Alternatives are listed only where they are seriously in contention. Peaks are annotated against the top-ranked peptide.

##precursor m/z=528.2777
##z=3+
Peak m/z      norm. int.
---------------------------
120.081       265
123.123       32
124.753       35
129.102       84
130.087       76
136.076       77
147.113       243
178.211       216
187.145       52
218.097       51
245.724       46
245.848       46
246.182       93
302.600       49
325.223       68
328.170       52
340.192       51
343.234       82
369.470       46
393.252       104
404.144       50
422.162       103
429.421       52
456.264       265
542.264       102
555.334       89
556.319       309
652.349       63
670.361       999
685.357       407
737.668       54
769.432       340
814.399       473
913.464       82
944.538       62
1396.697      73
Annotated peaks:
147.113  y1
246.182  y2
393.252  y3
556.319  y4
685.357  y5
814.399  y6
913.464  y7
325.223  b3
456.264  b4
555.334  b5
670.361  b6
769.432  b7
129.102  y1-H2O
130.087  y1-NH3
652.349  b6-H2O
328.170  int. PVM
542.264  int. PVMVD
120.081  Imm-F
136.076  Imm-Y
What it could be: {"KPVMVDVEEYFVK": "confident, 99%"}
Theoretical neutral mass: 1581.8113 Da
Matched intensity: 79%
Bond coverage: 10 of 12
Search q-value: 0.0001
Observed mass: 1581.811 Da

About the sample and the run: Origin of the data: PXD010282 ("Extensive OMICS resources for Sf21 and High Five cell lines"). The study covers Spodoptera frugiperda and Trichoplusia ni. Protein cleavage by trypsin. Multiply charged fragments may be listed at their singly charged m/z, since the data were charge-deconvoluted.